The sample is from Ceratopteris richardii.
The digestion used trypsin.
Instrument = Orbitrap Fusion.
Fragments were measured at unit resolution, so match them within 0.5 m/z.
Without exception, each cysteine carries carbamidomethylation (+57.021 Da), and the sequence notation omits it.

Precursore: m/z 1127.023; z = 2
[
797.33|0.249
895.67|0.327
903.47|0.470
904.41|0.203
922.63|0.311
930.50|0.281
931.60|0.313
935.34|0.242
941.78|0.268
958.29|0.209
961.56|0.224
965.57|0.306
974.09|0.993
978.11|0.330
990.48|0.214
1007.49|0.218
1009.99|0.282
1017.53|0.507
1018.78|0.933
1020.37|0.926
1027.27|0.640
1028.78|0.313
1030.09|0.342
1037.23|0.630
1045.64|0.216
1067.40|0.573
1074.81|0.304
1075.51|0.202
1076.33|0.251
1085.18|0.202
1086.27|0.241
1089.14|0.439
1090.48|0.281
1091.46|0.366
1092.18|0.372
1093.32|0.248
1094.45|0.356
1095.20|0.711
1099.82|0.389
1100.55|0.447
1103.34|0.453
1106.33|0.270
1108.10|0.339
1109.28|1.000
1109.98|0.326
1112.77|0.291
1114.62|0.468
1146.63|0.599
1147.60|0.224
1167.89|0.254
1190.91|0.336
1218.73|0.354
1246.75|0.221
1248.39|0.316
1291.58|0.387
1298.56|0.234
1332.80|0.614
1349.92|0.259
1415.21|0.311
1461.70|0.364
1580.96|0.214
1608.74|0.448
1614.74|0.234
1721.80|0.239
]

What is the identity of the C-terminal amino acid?
Arginine, R.

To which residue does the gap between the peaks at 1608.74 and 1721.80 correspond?
Here the gap is 113.06, a match for leucine or isoleucine (L/I) with its residue mass of 113.08.

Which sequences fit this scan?
EAPSFLFESVENGETGNNVGR - near certain

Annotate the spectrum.
903.47: y9
904.41: y9 iso1
990.48: b9-H2O
1017.53: y10
1027.27: y19 2+
1146.63: y11
1147.60: y11 iso1
1332.80: y13
1461.70: y14
1608.74: y15
1721.80: y16

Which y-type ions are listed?
y9, y10, y11, y13, y14, y15, y16 and y19.

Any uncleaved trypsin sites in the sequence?
No missed cleavages.

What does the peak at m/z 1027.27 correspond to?
The identity of the m/z 1027.27 peak is y19 2+: the last 19 residues (PSFLFESVENGETGNNVGR), charge 2+.

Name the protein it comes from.
anthranilate synthase (KP509_29G073700, A0A8T2R9V2), residues 134 to 154.